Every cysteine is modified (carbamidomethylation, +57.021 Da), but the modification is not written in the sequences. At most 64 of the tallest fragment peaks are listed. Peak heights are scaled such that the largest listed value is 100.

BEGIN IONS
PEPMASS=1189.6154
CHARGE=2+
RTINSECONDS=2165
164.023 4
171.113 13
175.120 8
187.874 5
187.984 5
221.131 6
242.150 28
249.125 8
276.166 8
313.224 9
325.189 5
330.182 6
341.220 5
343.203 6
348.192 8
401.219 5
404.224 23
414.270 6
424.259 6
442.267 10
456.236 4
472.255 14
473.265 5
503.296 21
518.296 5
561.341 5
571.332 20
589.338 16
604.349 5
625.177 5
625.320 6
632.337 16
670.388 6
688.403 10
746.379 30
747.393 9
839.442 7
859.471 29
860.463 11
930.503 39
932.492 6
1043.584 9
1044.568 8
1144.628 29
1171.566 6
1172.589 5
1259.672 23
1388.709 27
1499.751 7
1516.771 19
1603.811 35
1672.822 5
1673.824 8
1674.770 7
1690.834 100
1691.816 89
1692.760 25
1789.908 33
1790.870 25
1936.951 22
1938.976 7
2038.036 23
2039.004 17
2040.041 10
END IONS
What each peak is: 175.12 [y1]; 276.17 [y2]; 404.22 [y3]; 503.30 [y4]; 632.34 [y5]; 746.38 [y6]; 859.47 [y7]; 930.50 [y8]; 1043.58 [y9]; 1144.63 [y10]; 1259.67 [y11]; 1388.71 [y12]; 1516.77 [y13]; 1603.81 [y14]; 1690.83 [y15]; 1789.91 [y16]; 1936.95 [y17]; 2038.04 [y18]; 171.11 [b2]; 242.15 [b3]; 341.22 [b4]; 442.27 [b5]; 589.34 [b6]; 688.40 [b7]; 1499.75 [y13-NH3]; 1672.82 [y15-H2O]; 1673.82 [y15-NH3]; 424.26 [b5-H2O]; 571.33 [b6-H2O]; 670.39 [b7-H2O]; 313.22 [a4]; 414.27 [a5]; 561.34 [a6]; 221.13 [int. TF-CO]; 249.13 [int. TF]; 330.18 [int. VTF-H2O]; 348.19 [int. VTF]
Candidates:
  GLAVTFVSSQEDTLALNEVQTR [99%]
PTMs: none
Error: +1.6 ppm
Matched intensity: 69%
Cleavages seen: 20 of 21
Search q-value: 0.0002
Measured neutral mass: 2377.216 Da
Residues whose order the peaks leave open: G1-L2

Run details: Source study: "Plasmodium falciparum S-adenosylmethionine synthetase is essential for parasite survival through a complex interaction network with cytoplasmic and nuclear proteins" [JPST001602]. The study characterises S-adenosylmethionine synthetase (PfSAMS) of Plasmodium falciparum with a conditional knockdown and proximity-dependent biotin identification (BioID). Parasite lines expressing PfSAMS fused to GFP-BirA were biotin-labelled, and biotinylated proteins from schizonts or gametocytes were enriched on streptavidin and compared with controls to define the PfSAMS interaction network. Digestion enzyme: trypsin. Peptide fragmentation: HCD.